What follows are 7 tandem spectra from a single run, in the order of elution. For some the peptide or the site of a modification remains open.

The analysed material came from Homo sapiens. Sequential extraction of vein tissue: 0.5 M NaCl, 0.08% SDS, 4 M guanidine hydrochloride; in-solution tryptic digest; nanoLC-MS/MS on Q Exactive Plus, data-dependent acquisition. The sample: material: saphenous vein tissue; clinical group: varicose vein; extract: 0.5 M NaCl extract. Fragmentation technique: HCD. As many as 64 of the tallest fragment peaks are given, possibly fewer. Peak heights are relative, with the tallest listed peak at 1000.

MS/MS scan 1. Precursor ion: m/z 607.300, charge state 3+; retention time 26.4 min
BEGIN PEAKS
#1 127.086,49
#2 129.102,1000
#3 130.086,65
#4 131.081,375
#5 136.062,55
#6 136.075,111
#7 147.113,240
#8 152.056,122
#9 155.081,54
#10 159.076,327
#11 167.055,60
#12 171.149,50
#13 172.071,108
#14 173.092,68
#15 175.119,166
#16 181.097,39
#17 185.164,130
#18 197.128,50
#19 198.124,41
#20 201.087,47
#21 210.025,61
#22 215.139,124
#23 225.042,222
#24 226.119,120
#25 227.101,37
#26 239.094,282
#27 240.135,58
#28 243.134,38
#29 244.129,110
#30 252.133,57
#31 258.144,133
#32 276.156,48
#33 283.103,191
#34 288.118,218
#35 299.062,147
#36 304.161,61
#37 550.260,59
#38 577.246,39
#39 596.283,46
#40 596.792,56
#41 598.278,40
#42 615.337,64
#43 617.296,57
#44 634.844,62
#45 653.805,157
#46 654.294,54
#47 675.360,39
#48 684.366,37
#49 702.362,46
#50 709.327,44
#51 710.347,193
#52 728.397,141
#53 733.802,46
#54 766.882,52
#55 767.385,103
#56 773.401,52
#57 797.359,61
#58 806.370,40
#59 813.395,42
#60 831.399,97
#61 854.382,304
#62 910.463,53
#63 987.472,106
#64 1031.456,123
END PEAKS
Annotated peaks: 147.113 = y1, 276.156 = y2, 615.337 = y5, 702.362 = y6, 773.401 = y7, 910.463 = y8, 596.283 = y11²⁺, 653.805 = y12²⁺, 710.347 = y13²⁺, 766.882 = y14²⁺, 831.399 = y15²⁺, 159.076 = b2, 288.118 = b3, 129.102 = y1-H2O, 130.086 = y1-NH3, 258.144 = y2-H2O, 684.366 = y6-H2O, 131.081 = a2
Assignment: SAELIDSGHHASPEIEK [99%]

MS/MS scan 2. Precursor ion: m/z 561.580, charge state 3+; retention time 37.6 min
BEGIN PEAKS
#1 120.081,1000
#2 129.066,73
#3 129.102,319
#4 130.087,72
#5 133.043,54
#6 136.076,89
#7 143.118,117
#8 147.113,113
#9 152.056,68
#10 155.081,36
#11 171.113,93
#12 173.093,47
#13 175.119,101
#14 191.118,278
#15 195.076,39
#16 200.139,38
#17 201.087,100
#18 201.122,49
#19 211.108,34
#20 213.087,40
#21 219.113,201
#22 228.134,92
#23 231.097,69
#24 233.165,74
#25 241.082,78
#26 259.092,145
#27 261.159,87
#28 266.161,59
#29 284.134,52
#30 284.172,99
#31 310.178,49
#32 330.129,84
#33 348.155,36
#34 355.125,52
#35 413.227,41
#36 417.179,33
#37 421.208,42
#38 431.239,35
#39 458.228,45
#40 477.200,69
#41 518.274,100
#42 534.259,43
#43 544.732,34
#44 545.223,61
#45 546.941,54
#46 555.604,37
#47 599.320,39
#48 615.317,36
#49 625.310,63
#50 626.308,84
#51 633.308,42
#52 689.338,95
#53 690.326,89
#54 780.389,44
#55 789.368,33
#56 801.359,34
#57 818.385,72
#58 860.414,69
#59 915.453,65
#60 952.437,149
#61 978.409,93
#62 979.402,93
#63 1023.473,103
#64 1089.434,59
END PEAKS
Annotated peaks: 147.113 = y1, 284.172 = y2, 431.239 = y3, 518.274 = y4, 689.338 = y6, 818.385 = y7, 978.409 = y8, 219.113 = b2, 348.155 = b3, 477.200 = b4, 129.102 = y1-H2O, 130.087 = y1-NH3, 266.161 = y2-H2O, 413.227 = y3-H2O, 801.359 = y7-NH3, 1089.434 = y9-NH3, 544.732 = y9-H2O²⁺, 545.223 = y9-NH3²⁺, 191.118 = a2, 173.093 = int(AE-CO), 200.139 = int(VQ-CO), 201.087 = int(AE), 228.134 = int(VQ), 231.097 = int(EE-CO), 241.082 = int(EE-H2O), 259.092 = int(EE), 330.129 = int(AEE), 120.081 = imm(F), 133.043 = imm(C(cam))
Assignment: FAEEVQC(+57.02)EGNSFHK picked at isotope +1 [90%]

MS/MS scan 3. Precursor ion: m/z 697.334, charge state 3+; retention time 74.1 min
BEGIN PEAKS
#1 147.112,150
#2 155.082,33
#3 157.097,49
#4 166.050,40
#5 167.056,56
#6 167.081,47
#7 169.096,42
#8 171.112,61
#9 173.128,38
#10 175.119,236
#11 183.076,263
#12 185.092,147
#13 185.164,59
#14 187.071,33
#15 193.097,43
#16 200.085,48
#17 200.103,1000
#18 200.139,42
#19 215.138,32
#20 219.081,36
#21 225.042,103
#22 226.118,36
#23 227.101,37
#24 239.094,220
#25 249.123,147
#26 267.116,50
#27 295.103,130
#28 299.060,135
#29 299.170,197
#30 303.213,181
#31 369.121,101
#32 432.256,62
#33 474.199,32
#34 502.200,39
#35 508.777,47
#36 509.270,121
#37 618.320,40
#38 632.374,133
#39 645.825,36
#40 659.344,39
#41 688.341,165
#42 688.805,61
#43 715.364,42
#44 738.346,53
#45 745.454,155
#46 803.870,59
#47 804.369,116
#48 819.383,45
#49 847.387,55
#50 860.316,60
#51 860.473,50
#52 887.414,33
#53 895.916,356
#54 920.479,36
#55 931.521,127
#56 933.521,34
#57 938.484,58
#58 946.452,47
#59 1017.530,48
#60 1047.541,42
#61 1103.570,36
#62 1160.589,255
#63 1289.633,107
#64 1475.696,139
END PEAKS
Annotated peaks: 175.119 = y1, 303.213 = y2, 432.256 = y3, 632.374 = y5, 745.454 = y6, 860.473 = y7, 931.521 = y8, 1103.570 = y10, 1160.589 = y11, 1289.633 = y12, 1475.696 = y14, 738.346 = y14²⁺, 803.870 = y15²⁺, 847.387 = y16²⁺, 895.916 = y17²⁺, 200.103 = b2, 299.170 = b3, 183.076 = b2-NH3, 157.097 = int(PS-CO), 167.081 = int(PS-H2O), 185.092 = int(PS), 187.071 = int(GE), 219.081 = int(SM), 804.369 = y15²⁺ isotope
Assignment: AQVPSMGEEGGDADLSIEKR picked at isotope +1 [90%]

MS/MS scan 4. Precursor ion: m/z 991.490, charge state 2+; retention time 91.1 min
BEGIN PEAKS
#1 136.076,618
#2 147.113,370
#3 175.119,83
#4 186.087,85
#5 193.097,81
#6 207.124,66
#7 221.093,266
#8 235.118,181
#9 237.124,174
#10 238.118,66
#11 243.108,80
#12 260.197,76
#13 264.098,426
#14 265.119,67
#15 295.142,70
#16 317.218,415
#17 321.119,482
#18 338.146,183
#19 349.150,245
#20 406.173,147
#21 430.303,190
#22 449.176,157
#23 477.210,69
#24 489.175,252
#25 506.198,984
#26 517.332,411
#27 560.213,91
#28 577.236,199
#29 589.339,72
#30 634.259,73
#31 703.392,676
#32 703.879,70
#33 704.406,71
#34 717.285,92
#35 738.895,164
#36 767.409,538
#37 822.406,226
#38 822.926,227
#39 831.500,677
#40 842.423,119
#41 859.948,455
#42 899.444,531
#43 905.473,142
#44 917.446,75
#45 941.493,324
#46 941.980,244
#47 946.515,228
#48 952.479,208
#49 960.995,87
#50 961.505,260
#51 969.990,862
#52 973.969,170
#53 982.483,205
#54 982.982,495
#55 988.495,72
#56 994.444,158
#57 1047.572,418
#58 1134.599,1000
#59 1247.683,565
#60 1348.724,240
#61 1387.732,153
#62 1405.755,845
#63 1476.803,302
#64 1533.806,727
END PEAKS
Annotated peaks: 147.113 = y1, 260.197 = y2, 317.218 = y3, 430.303 = y4, 517.332 = y5, 703.392 = y7, 831.500 = y8, 946.515 = y9, 1047.572 = y10, 1134.599 = y11, 1247.683 = y12, 1348.724 = y13, 1405.755 = y14, 1476.803 = y15, 738.895 = y15²⁺, 1533.806 = y16, 767.409 = y16²⁺, 859.948 = y18²⁺, 941.493 = y19²⁺, 264.098 = b2, 321.119 = b3, 449.176 = b4, 506.198 = b5, 577.236 = b6, 634.259 = b7, 1387.732 = y14-H2O, 822.926 = y17-NH3²⁺, 489.175 = b5-NH3, 560.213 = b6-NH3, 717.285 = b8-H2O, 982.483 = p-H2O²⁺, 982.982 = p-NH3²⁺, 186.087 = int(GQ), 193.097 = int(YG-CO), 221.093 = int(YG), 243.108 = int(GQG), 349.150 = int(YGQ), 406.173 = int(YGQG), 136.076 = imm(Y)
Assignment: (+43.01)-GYGQGAGTLSTDKGESLGIK [90%]

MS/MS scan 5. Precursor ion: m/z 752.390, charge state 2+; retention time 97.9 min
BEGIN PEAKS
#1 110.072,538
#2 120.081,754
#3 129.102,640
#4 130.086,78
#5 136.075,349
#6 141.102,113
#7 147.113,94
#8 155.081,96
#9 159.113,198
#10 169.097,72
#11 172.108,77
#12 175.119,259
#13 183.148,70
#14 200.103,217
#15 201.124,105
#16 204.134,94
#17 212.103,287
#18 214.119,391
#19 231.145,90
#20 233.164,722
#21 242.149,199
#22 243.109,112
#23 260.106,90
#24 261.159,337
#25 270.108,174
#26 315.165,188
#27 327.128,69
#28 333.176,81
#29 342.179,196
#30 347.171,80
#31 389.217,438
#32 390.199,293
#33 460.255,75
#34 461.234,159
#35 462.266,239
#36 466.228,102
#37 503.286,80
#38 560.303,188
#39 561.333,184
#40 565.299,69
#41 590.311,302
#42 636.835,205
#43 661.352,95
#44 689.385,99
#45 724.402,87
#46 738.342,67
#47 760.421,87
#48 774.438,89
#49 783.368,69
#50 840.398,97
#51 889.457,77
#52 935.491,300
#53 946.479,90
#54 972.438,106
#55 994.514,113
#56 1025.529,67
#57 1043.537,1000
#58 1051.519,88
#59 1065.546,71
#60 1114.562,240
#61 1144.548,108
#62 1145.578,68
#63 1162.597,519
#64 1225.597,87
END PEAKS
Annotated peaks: 147.113 = y1, 204.134 = y2, 333.176 = y3, 461.234 = y4, 560.303 = y5, 661.352 = y6, 774.438 = y7, 889.457 = y8, 946.479 = y9, 1043.537 = y10, 1114.562 = y11, 261.159 = b2, 389.217 = b3, 460.255 = b4, 129.102 = y1-H2O, 130.086 = y1-NH3, 315.165 = y3-H2O, 1225.597 = y12-NH3, 1025.529 = b10-NH3, 233.164 = a2, 270.108 = int(PGD), 120.081 = imm(F)
Assignment: FLQAPGDLTVQEGK picked at isotope +1 [70%]; FLQ(+0.98)APGDLTVQEGK [20%]
Either deamidation, or the instrument picked a heavier isotope.

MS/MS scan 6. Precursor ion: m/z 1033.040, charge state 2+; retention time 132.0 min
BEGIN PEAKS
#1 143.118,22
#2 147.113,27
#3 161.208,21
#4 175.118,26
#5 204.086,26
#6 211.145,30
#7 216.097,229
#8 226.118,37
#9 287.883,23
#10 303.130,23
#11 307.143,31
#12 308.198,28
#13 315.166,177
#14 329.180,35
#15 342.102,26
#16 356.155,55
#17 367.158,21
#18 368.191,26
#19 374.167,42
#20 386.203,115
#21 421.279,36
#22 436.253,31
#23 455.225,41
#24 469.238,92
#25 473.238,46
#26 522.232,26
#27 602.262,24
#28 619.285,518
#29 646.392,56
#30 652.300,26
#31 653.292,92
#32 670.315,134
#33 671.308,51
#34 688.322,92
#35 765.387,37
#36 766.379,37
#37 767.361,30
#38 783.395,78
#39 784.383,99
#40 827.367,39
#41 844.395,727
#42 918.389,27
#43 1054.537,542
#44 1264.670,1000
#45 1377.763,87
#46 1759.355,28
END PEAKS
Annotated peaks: 147.113 = y1, 307.143 = y2, 522.232 = y4, 619.285 = y5, 844.395 = y7, 1054.537 = y9, 1264.670 = y11, 1377.763 = y12, 216.097 = b2, 315.166 = b3, 386.203 = b4, 473.238 = b5, 688.322 = b7, 602.262 = y5-NH3, 827.367 = y7-NH3, 368.191 = b4-H2O, 455.225 = b5-H2O, 670.315 = b7-H2O, 783.395 = b8-H2O, 784.383 = b8-NH3, 211.145 = int(IP), 226.118 = int(PQ), 303.130 = int(SNT), 308.198 = int(PLP), 329.180 = int(NTI), 374.167 = int(ASNT), 421.279 = int(IPLP), 436.253 = int(PLPQ), 646.392 = int(PLPLPQ)
Assignment: SQVASNTIPLPLPQPNTC(+57.02)K [99%]

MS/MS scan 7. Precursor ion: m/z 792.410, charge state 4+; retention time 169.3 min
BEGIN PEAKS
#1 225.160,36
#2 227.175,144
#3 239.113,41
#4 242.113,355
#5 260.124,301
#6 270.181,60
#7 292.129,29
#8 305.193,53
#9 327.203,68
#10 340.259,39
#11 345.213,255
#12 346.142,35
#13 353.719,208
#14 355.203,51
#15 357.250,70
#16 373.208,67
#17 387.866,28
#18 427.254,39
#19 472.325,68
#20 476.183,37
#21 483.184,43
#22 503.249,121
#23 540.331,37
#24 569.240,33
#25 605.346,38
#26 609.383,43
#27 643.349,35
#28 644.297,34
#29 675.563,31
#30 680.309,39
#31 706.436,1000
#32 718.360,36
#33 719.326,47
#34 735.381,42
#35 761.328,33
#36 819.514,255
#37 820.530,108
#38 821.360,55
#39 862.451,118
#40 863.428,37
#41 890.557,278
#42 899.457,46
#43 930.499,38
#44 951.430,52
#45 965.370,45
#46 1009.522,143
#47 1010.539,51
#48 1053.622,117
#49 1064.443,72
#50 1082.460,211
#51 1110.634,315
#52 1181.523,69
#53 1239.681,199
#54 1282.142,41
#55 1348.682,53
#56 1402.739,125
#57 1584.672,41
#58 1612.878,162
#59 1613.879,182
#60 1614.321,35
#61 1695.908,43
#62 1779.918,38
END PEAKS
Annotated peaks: 1348.682 = y12-H2O, 863.428 = y15-H2O²⁺, 899.457 = y16-NH3²⁺, 305.193 = b3-H2O
Assignment: PKPASTPVIFAGGQ(+0.98)AYTIQGQYAIPHPDQL [20%]; ATGVLYDYVNKYHWEHTGLTLREVSSK [10%]; PKPASTPVIFAGGQAYTIQ(+0.98)GQYAIPHPDQL [10%]; PKPASTPVIFAGGQAYTIQGQ(+0.98)YAIPHPDQL [10%]; something unlisted [50%]